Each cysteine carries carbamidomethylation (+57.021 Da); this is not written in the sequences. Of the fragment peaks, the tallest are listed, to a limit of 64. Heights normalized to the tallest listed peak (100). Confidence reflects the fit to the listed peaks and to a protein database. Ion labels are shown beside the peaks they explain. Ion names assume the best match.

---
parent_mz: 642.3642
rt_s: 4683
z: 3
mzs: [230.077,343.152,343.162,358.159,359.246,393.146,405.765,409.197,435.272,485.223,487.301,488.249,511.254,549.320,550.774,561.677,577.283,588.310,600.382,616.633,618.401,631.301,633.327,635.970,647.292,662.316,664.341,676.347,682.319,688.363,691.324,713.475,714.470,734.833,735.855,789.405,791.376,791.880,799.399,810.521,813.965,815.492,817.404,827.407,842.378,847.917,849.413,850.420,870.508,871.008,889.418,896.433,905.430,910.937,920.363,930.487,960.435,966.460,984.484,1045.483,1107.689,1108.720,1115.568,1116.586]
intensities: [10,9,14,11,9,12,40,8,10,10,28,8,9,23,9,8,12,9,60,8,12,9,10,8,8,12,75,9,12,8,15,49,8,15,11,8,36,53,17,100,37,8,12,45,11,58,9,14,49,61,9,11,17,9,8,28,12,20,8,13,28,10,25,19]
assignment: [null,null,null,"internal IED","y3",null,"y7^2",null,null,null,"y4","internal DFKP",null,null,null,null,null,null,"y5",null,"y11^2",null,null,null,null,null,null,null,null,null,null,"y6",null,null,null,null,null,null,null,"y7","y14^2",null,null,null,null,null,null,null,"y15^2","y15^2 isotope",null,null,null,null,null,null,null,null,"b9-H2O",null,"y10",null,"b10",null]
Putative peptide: GQIEDFKPSIPLIQALR - 99%
Modifications: none
Molecular formula: C88H145N23O25
Cleavages seen: 9 of 16
Precursor neutral mass: 1924.071 Da

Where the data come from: Source species: Adineta vaga. The protease here was trypsin. Instrument used: timsTOF Pro.